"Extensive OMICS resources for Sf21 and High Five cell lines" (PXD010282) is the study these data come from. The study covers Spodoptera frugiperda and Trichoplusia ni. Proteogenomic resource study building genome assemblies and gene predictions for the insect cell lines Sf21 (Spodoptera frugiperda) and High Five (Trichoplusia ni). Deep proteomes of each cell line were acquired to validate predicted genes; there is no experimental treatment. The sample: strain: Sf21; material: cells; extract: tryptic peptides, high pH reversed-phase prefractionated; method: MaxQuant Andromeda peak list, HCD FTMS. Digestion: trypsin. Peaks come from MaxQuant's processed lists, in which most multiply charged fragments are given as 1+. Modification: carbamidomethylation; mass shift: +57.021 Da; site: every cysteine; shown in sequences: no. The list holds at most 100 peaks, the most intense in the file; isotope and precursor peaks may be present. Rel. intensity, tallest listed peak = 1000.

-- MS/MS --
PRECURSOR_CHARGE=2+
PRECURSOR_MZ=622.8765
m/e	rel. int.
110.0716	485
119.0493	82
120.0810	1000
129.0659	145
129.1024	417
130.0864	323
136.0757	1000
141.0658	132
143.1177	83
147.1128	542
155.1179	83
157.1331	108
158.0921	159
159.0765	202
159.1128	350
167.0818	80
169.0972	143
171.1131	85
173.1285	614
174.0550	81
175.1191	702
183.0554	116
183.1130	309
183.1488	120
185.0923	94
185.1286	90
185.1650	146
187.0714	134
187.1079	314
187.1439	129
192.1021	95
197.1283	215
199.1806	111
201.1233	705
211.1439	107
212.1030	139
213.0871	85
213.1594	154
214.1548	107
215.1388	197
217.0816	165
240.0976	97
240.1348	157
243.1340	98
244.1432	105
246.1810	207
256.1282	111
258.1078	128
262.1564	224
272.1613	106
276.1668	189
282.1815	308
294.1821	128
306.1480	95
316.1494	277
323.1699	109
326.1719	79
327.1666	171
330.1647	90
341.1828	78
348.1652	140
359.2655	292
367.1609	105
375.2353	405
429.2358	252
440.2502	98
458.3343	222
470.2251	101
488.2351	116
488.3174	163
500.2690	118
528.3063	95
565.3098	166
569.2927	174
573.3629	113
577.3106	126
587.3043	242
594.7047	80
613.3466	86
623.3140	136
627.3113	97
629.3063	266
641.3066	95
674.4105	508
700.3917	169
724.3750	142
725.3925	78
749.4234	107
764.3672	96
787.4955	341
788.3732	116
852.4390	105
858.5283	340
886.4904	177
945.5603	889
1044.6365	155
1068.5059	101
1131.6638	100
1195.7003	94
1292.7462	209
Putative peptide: LSVSAITDVLVK
Estimated confidence: very strong, 99%
Error: -0.2 ppm | Measured neutral mass: 1243.738 Da | Stretches of unproven order: none
Identified fragments:
- y9, 945.5603
- b2, 201.1233
- a2, 173.1285
- y1, 147.1128
- y6, 674.4105
- y1-H2O, 129.1024
- y7, 787.4955
- y8, 858.5283
- y1-NH3, 130.0864
- b2-H2O, 183.1130
- b3-H2O, 282.1815
- y3, 359.2655
- int(TDV), 316.1494
- int(ITDV), 429.2358
- y4, 458.3343
- y2, 246.1810
- b9, 886.4904
- y10, 1044.6365
- y5, 573.3629
- int(SAI), 272.1613
- y11, 1131.6638
- b5-H2O, 440.2502
- int(ITD), 330.1647